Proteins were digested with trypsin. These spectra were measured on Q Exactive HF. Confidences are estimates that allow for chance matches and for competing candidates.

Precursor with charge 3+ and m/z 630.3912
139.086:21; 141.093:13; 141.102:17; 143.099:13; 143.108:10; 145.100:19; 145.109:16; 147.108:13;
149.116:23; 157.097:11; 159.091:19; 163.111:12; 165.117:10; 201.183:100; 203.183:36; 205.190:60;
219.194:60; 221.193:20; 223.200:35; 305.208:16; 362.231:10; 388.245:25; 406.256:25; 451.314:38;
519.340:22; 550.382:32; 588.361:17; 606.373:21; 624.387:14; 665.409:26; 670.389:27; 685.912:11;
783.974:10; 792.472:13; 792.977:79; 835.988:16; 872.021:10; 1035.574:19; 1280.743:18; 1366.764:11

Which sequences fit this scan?
#1 [iTRAQ8plex]-TLSWK[iTRAQ8plex]DVK[iTRAQ8plex], 99%

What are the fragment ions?
mz,ion
159.091,imm(W)
305.208,tag ion
406.256,b1
451.314,y1
519.340,b2
550.382,y2
588.361,b3-H2O
606.373,b3
624.387,precursor-H2O(3+)
665.409,y3
670.389,b6(2+)
685.912,y6(2+)

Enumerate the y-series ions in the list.
y1, y2, y3 and y6.

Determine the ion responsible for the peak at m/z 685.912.
Identity of m/z 685.912: y6(2+) - the last 6 residues (SWKDVK), charge 2+.

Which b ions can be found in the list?
b1, b2, b3 and b6.

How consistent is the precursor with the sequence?
m/z (calc) = 630.3923; error = -1.7 ppm.